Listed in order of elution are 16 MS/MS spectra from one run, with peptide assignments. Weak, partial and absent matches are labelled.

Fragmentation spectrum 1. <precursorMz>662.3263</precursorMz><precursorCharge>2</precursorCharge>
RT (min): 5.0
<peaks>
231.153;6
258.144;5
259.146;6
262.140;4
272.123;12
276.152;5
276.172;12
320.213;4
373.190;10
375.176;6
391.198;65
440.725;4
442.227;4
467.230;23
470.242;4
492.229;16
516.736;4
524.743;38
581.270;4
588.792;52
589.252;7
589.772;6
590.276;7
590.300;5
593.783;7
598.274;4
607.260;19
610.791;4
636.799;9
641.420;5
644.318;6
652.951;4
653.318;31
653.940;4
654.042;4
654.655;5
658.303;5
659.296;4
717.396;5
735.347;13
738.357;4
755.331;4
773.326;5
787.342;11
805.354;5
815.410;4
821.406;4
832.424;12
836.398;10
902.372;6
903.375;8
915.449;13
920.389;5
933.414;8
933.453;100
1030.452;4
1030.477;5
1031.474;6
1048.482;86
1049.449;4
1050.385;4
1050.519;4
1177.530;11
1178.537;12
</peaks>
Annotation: none made
Candidates: no peptide assigned

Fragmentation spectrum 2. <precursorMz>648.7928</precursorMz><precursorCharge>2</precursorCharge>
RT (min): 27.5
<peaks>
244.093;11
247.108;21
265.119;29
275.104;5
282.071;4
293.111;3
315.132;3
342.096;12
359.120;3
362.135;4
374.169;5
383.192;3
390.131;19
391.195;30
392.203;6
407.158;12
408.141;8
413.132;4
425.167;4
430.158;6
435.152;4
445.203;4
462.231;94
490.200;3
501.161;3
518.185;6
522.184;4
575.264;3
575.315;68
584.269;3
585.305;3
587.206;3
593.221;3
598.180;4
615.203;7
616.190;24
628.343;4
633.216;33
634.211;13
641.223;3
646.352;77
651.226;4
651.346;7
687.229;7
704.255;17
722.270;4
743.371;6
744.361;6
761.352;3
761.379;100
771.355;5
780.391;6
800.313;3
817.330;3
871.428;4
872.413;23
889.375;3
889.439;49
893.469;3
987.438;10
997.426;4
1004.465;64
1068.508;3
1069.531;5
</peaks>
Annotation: none made
Candidates: no confident match

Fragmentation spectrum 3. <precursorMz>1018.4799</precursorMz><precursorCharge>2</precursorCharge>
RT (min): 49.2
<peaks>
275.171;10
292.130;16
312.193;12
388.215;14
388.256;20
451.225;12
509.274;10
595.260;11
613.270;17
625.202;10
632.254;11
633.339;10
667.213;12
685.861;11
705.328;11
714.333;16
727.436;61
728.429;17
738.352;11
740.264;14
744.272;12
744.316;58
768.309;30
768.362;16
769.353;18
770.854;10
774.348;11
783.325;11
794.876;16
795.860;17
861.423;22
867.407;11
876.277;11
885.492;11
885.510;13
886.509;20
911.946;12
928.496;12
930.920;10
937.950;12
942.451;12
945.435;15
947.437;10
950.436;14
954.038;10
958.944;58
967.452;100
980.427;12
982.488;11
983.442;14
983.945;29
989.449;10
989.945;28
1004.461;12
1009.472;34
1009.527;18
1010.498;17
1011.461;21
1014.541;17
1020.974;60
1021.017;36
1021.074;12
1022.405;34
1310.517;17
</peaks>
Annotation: none made
Candidates: no confident match

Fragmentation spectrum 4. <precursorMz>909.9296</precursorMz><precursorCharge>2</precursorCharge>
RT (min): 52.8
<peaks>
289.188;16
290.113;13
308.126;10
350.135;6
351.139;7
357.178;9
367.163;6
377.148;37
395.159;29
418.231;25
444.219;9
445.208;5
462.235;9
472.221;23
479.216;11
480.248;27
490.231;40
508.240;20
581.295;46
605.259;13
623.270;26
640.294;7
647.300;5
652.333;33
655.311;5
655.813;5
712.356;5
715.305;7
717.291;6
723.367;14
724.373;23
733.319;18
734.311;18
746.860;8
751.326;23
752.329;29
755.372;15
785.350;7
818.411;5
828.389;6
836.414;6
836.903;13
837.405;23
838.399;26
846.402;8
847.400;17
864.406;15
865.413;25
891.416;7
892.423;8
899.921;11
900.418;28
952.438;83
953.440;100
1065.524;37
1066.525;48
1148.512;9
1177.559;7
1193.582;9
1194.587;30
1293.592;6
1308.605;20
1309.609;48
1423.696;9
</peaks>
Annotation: y_3 +AAK (289.188), y_4 +E (418.231), y_5 +Y (581.295), y_6 +A (652.333), y_7 +A (723.367), y_8 +D (838.399), y_9 +N (952.438), y_10 +I (1065.524), y_11 +E (1194.587), y_12 +D (1309.609), y_12++ (655.311), y_15++ +YSI (836.903), b_3 +GSY (308.126), b_4 +S (395.159), b_5 +I (508.240), b_6 +D (623.270), y_11-NH3 (1177.559), y_15-NH3++ (828.389), b_3-H2O (290.113), b_4-H2O (377.148), b_5-H2O (490.231), b_6-H2O (605.259), b_7-H2O (734.311), a_4 (367.163), a_5 (480.248), precursor-H2O++ (899.921), precursor-NH3++ (900.418), EIN internal (357.178), YSID internal (479.216), y_12++ 13C (655.813), y_7 13C (724.373), y_15++ 13C (837.405), y_9 13C (953.440), y_10 13C (1066.525)
Candidates:
  GSYSIDEINDAAYEAAK picked at isotope +2 (prob. 90%)

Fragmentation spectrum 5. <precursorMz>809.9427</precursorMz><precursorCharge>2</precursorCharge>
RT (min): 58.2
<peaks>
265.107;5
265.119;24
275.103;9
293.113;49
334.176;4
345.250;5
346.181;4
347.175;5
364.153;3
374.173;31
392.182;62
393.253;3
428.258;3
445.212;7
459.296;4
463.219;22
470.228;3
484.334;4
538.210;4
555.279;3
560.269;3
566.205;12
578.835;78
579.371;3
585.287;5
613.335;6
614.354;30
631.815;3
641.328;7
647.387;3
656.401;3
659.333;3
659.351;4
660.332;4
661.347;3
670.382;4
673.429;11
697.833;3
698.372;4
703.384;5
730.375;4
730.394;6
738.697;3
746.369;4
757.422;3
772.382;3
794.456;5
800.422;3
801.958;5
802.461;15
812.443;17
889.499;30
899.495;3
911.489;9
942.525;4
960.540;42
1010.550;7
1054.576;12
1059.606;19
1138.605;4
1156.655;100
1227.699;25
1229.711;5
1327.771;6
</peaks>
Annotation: y_3 +VVK (345.250), y_4 +N (459.296), y_6 +TL (673.429), y_7 +E (802.461), y_8 +S (889.499), y_9 +A (960.540), y_10 +V (1059.606), y_11 +P (1156.655), y_11++ (578.835), y_12 +A (1227.699), y_12++ (614.354), b_2 +EY (293.113), b_3 +V (392.182), b_4 +A (463.219), b_5 +P (560.269), b_6 +V (659.333), b_7 +A (730.375), y_6-NH3 (656.401), y_9-H2O (942.525), b_2-H2O (275.103), b_3-H2O (374.173), b_4-H2O (445.212), b_6-H2O (641.328), a_2 (265.119), YVA internal (334.176), PVASET internal (585.287)
Candidates:
  EYVAPVASETLNVVK (prob. 99%)

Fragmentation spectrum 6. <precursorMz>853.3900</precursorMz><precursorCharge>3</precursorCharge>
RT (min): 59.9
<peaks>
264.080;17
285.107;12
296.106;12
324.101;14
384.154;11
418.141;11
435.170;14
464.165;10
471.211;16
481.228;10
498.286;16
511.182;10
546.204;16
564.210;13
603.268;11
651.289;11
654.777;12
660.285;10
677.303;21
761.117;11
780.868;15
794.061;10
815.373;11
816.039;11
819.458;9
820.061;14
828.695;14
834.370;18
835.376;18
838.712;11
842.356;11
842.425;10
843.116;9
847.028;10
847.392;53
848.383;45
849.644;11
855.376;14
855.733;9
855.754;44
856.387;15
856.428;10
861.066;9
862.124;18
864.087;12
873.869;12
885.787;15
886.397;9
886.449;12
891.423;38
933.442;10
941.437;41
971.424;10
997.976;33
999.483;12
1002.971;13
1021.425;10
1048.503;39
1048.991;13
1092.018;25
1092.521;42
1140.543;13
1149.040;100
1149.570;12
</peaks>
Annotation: y_13++ (834.370), y_15++ +TL (941.437), y_16++ +L (997.976), y_17++ +T (1048.503), y_18++ +S (1092.018), y_19++ +N (1149.040), b_5 (564.210), b_8 +LTL (891.423), precursor-H2O+++ (847.392), y_18++ 13C (1092.521)
Candidates:
  TC[Carbamidomethyl]NSTLTLASYK[Carbamidomethyl]DFSQDVYC[Carbamidomethyl]K (prob. 25%)

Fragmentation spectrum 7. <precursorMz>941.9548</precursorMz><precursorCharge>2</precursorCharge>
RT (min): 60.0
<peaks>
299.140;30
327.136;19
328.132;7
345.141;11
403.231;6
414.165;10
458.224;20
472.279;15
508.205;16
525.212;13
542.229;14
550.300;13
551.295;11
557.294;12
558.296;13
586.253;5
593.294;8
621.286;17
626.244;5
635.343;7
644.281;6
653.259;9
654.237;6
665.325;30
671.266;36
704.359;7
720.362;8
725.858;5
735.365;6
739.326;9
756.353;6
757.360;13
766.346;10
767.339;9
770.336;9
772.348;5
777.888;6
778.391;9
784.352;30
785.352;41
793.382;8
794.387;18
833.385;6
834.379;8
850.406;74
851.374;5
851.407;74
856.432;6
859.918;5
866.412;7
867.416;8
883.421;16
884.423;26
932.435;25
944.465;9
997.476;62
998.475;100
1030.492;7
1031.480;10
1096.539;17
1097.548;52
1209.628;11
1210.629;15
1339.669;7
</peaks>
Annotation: y_3 +QQK (403.231), y_4 +F (550.300), y_5 +D (665.325), y_7 +GE (851.374), y_8 +F (998.475), y_10 +IV (1210.629), y_11 +E (1339.669), y_13++ +SQ (777.888), b_2 +YY (327.136), b_3 +S (414.165), b_4 +Q (542.229), b_5 +E (671.266), b_6 +I (784.352), b_7 +V (883.421), b_8 +F (1030.492), y_7-H2O (833.385), y_7-NH3 (834.379), y_12-NH3++ (725.858), y_14-H2O++ (850.406), b_5-H2O (653.259), b_5-NH3 (654.237), b_6-H2O (766.346), b_6-NH3 (767.339), a_2 (299.140), precursor-NH3++ (932.435), SQE internal (345.141), SQEI internal (458.224), YSQE internal (508.205), y_13++ 13C (778.391), b_6 13C (785.352), b_7 13C (884.423)
Candidates:
  YYSQEIVFGEDFQQK picked at isotope +2 (prob. 90%)

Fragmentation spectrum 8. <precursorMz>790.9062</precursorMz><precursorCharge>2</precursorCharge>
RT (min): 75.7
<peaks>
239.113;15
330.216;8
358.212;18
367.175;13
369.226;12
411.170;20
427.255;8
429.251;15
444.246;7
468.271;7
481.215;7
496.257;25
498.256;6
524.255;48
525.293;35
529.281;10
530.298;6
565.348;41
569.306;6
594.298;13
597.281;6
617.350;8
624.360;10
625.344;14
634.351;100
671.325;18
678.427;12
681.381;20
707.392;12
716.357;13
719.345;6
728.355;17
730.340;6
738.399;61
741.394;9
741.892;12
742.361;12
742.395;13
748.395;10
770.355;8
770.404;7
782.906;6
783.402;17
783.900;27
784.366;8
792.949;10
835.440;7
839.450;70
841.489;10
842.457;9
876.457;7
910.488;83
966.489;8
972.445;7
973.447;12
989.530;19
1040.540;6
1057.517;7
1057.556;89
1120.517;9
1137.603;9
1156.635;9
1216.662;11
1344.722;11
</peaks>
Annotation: y_4 (468.271), y_5 +G (525.293), y_6 +V (624.360), y_7 +G (681.381), y_8 +G (738.399), y_9 +T (839.450), y_10 +A (910.488), y_11 +F (1057.556), y_11++ (529.281), y_13++ +PI (634.351), b_4 (411.170), b_5 +I (524.255), b_6 +F (671.325), b_7 +A (742.361), y_11-NH3 (1040.540), y_13-H2O++ (625.344), a_5 (496.257), PIF internal (358.212), PIFA internal (429.251), PIFAT internal (530.298)
Candidates:
  C[Pyro-carbamidomethyl]GIPIFATGGVGGVHR (prob. 70%)

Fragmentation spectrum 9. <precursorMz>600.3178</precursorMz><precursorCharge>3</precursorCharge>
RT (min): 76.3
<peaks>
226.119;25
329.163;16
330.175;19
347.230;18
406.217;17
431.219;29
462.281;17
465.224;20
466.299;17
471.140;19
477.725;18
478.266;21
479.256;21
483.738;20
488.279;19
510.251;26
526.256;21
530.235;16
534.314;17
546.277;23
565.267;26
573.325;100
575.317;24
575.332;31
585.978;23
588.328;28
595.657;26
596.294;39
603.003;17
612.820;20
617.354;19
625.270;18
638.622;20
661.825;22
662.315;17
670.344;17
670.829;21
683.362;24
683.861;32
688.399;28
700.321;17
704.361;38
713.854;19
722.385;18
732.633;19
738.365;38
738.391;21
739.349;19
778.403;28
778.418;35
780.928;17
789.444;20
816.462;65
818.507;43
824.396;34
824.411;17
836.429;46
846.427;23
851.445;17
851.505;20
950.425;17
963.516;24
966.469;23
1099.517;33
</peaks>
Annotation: y_5 (575.317), y_6 +L (688.399), y_7 +Q (816.462), y_13++ (778.418), b_7 (846.427), b_10++ +HQL (612.820), b_11++ +D (670.344), b_2-H2O (226.119), b_8-NH3 (966.469), b_8-NH3++ (483.738), b_11-NH3++ (661.825)
Candidates:
  KDINDFLHQLDATLR (prob. 60%)

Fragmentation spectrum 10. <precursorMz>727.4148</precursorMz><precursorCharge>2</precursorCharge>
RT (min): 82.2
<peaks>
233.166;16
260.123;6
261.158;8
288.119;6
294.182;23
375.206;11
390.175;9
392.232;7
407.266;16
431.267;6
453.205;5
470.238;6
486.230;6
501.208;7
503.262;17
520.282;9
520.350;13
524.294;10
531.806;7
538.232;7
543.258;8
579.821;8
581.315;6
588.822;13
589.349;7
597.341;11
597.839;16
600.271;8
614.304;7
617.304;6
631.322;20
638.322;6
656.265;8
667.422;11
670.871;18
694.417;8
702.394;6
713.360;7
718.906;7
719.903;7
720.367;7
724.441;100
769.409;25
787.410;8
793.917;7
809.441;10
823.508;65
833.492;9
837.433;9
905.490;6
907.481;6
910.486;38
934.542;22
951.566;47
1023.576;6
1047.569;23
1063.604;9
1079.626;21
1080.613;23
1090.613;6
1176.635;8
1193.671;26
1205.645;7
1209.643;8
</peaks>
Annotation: y_2 +FK (294.182), y_3 +L (407.266), y_4 +L (520.350), y_5 +F (667.422), y_6 +G (724.441), y_7 +V (823.508), y_8 +Q (951.566), y_9 +Q (1079.626), y_10 +N (1193.671), y_10++ (597.341), y_11++ +F (670.871), b_2 +IF (261.158), b_3 +N (375.206), b_4 +Q (503.262), b_5 +Q (631.322), b_7 +VG (787.410), b_9 +FL (1047.569), y_8-NH3 (934.542), y_9-NH3++ (531.806), y_10-NH3 (1176.635), y_10-NH3++ (588.822), b_4-NH3 (486.230), b_6-NH3 (713.360), a_2 (233.166), precursor-NH3++ (718.906), FNQ internal (390.175), GFLL internal (431.267), NQQV internal (470.238)
Candidates:
  IFNQQVGFLLFK (prob. 75%)

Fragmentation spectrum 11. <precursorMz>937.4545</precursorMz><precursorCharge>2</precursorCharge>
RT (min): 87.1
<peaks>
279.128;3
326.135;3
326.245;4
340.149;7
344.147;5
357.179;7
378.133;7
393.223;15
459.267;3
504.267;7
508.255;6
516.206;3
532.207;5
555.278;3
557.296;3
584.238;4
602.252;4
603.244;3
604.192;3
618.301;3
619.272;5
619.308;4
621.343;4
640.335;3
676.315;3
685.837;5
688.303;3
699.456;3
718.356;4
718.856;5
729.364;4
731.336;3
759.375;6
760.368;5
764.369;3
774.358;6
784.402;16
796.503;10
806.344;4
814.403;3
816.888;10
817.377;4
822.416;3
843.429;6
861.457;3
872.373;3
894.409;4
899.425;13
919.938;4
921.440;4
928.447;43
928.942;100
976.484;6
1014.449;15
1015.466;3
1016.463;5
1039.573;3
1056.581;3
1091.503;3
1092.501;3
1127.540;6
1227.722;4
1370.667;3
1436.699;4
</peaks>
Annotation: none made
Candidates: no reliable match

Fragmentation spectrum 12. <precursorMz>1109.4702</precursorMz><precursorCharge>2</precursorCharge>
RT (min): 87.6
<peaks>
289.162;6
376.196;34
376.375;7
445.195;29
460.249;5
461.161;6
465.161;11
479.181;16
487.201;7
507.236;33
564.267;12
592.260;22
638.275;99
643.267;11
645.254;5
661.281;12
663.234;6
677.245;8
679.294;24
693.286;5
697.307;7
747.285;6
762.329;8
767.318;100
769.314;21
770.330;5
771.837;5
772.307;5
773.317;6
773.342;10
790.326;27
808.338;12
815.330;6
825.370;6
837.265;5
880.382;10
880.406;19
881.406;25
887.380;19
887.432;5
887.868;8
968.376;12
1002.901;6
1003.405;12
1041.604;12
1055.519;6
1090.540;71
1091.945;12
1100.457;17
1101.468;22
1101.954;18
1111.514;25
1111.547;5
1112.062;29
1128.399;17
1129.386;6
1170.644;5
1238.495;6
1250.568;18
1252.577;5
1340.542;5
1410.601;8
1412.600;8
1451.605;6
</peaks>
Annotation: none made
Candidates: no reliable match

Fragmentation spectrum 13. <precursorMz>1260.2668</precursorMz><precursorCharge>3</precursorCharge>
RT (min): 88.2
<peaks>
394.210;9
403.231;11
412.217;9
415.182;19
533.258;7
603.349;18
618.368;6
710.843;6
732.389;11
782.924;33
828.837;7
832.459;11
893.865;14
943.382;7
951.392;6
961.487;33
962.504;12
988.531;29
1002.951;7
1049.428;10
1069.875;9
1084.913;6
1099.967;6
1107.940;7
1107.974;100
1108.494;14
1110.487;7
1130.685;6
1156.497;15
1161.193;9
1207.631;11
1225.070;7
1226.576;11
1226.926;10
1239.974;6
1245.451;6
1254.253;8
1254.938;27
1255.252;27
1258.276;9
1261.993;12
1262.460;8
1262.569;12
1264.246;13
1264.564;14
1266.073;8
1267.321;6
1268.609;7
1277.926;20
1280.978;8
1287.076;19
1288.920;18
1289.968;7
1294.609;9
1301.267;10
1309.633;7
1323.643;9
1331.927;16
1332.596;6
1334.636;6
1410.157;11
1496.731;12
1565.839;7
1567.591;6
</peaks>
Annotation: y_4 (403.231), y_6 +SI (603.349), y_7 +E (732.389), y_10 +GTA (961.487), y_12 +FV (1207.631), y_15++ +PFI (782.924), y_16++ +V (832.459), y_19++ +PSQ (988.531), b_4 (415.182), PSQV internal (412.217)
Candidates:
  IEGDNEQPTAHDESNYPSQVPFIFVGTAESIANAK picked at isotope +3 (prob. 60%)
  IEGDNEQPTAHDESN[Deamidated]YPSQVPFIFVGTAESIANAK picked at isotope +2 (prob. 15%)
  IEGDN[Deamidated]EQPTAHDESNYPSQVPFIFVGTAESIANAK picked at isotope +2 (prob. 10%)
The 1 Da shift has two readings: isotope or deamidation.

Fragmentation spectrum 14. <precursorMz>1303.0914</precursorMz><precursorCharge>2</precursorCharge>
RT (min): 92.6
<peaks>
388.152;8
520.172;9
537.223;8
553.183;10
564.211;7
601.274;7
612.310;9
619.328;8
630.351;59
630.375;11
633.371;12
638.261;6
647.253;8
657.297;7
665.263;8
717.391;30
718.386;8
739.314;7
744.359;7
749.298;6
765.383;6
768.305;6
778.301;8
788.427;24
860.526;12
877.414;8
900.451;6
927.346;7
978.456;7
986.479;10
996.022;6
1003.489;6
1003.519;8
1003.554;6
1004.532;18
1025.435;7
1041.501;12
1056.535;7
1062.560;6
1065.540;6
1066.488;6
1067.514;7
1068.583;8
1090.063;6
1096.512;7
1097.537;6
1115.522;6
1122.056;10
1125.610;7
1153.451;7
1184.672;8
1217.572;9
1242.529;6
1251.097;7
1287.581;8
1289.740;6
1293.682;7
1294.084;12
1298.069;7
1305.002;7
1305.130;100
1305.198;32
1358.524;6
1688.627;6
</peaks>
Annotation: y_6 (630.351), y_7 +S (717.391), y_8 +A (788.427), y_10 +SQ (1003.519), b_5 (564.211), b_6 +T (665.263), b_8 +MM (927.346), b_6-H2O (647.253), b_7-H2O (778.301), precursor-NH3++ (1294.084)
Candidates:
  MTEAMTMMFEVADLSQASPATVSR picked at isotope +1 (prob. 90%)

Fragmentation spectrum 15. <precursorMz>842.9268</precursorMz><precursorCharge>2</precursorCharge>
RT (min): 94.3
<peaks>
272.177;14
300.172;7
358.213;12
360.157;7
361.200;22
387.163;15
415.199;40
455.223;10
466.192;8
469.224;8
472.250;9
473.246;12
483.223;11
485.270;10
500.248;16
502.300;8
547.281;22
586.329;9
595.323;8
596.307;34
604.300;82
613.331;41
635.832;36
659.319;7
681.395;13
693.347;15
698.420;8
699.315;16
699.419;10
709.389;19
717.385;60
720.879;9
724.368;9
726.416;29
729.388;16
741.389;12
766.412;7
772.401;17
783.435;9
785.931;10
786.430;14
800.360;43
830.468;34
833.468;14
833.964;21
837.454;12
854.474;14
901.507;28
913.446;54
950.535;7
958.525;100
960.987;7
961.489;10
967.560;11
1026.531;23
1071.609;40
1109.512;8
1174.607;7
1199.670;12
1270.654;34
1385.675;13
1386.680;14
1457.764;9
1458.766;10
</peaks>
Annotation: y_6 (800.360), y_7 +L (913.446), y_8 +L (1026.531), y_10 +PF (1270.654), y_10++ (635.832), y_11 +D (1385.675), y_11++ (693.347), b_2 +IW (300.172), b_3 +D (415.199), b_5 +PF (659.319), b_6 +L (772.401), a_2 (272.177), PFL internal (358.213), DPF internal (360.157), y_11 13C (1386.680)
Candidates:
  IWDPFLLATE[Methyl]YM[Oxidation]R (prob. 35%)

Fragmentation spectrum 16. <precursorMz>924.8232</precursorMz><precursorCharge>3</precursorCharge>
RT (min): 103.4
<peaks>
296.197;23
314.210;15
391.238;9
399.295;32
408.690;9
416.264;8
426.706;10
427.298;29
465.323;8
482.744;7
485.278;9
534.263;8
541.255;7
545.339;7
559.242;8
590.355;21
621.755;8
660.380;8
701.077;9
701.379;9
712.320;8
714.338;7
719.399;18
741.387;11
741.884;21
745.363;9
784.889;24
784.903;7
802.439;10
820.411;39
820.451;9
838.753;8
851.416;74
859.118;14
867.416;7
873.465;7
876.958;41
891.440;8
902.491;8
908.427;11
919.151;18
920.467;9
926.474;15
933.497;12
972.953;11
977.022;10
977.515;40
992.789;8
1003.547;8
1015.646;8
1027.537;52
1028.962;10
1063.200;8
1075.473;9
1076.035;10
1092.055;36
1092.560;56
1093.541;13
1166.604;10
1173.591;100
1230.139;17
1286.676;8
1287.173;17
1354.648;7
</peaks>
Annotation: y_7 (851.416), y_8++ +L (482.744), y_9 +E (1093.541), y_13++ (741.387), y_14++ +S (784.889), y_15++ +A (820.411), y_16++ +L (876.958), y_17++ +L (933.497), y_18++ +S (977.022), y_19++ +T (1027.537), y_20++ +E (1092.055), y_21++ +Y (1173.591), y_22++ +L (1230.139), y_23++ +L (1286.676), b_3 +VTL (314.210), b_4 +L (427.298), b_5 +Y (590.355), b_6 +E (719.399), b_7 +T (820.451), b_3-H2O (296.197), b_6-H2O (701.379), b_7-H2O (802.439), a_4 (399.295), precursor-NH3+++ (919.151), y_20++ 13C (1092.560), y_23++ 13C (1287.173)
Candidates:
  VTLLYETSLLASGFALELPQQHADR (prob. 99%)

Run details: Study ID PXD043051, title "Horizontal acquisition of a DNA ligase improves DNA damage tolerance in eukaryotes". Sample species: Adineta vaga. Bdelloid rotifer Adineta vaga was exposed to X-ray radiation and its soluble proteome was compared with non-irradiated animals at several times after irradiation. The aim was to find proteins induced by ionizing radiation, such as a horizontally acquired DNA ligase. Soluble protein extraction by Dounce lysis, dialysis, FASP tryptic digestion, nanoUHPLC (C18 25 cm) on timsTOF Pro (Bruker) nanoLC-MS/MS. The sample: material: whole animal soluble protein extract. The proteins had been digested by trypsin. Which instrument? timsTOF Pro.